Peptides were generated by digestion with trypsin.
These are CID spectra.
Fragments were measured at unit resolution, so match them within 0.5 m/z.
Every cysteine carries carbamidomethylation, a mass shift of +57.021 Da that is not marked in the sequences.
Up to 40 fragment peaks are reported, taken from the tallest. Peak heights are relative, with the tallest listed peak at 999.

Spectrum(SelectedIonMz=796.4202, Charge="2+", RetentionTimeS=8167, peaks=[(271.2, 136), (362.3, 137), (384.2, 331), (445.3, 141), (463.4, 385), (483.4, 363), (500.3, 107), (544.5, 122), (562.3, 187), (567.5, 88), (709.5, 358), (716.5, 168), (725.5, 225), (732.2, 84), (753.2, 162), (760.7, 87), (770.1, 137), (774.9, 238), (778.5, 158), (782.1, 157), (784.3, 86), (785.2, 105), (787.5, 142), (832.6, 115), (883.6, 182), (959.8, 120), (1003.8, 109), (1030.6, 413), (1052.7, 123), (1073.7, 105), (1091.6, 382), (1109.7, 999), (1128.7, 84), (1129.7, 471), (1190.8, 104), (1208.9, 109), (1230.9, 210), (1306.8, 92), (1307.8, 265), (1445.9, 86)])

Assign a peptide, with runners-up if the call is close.
[Carbamyl]-VQLVGDDLFVTNTK, probability 0.90

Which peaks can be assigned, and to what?
y10 at 1109.7 | b10 at 1129.7 | b9 at 1030.6 | y4 at 463.4 | b4 at 483.4 | y6 at 709.5 | b3 at 384.2 | y13^2 at 725.5 | b11 at 1230.9 | y5 at 562.3 | b8 at 883.6 | y13-18^2 at 716.5 | precursor-18^2 at 787.5 | y4-18 at 445.3 | y3 at 362.3 | b2 at 271.2 | y9 at 1052.7 | y5-18 at 544.5 | y11 at 1208.9 | b13 at 1445.9